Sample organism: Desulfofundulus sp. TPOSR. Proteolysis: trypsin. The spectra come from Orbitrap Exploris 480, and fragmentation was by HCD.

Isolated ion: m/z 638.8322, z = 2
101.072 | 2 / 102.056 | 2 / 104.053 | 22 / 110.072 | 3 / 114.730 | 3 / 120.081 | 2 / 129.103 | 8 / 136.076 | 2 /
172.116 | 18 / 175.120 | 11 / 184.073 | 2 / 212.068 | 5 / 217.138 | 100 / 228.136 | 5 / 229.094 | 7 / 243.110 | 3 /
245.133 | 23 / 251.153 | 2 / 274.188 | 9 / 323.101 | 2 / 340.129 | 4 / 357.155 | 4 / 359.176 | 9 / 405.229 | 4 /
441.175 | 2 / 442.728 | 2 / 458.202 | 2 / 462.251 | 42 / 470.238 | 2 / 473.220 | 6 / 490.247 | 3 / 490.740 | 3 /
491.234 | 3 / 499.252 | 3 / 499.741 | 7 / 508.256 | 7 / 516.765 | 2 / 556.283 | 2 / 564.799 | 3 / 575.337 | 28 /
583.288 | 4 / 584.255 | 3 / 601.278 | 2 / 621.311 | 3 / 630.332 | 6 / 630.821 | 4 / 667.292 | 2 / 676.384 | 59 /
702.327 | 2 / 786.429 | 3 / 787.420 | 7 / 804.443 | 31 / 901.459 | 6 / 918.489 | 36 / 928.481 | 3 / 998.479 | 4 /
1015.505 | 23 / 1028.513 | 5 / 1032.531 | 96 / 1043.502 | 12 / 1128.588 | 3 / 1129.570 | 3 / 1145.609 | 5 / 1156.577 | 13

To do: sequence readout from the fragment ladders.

The precursor has m/z 638.8322 and charge 2+, which gives a neutral mass of 1275.650 Da.

y series read C-terminus first; origin at water plus a proton (19.018):
y1 175.120: +156.102 = R
y2 274.188: +99.068 = V
y3 405.229: +131.041 = M
y4 462.251: +57.022 = G
y5 575.337: +113.086 = L/I
y6 676.384: +101.047 = T
y7 804.443: +128.059 = Q
y8 918.489: +114.046 = N
y9 1032.531: +114.042 = N
y10 1145.609: +113.078 = L/I
MH+ minus the last y ion: 131.05 = M

The b series goes from the N-terminus, and its starting value is a proton (1.007):
b2 245.133: +244.126 = a gap that could be F + P, or L/I + M
b3 359.176: +114.043 = N
b4 473.220: +114.044 = N
b5 601.278: +128.058 = Q
b6 702.327: +101.049 = T

For the matched peptide, MINNQTLGMVR, the calculated mass is 1275.643 Da. The steps do not tell L from I, so the letters chosen there are not shown by the ladders.

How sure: 99%
Interpreted peaks: immonium Q (101.072), immonium M (104.053), y(1) (175.120), a(2) (217.138), int. IN (228.136), int. NN (229.094), int. NQ (243.110), b(2) (245.133), y(2) (274.188), int. NNQ (357.155), b(3) (359.176), y(3) (405.229), int. NNQT (458.202), y(4) (462.251), int. INNQ (470.238), b(4) (473.220), y(9)-NH3 2+ (508.256), y(9) 2+ (516.765), y(10)-NH3 2+ (564.799), y(5) (575.337), b(5)-NH3 (584.255), b(5) (601.278), y(6) (676.384), b(6) (702.327), y(7)-H2O (786.429), y(7)-NH3 (787.420), y(7) (804.443), y(8)-NH3 (901.459), y(8) (918.489), y(9)-NH3 (1015.505), y(9) (1032.531), y(10)-NH3 (1128.588), y(10) (1145.609)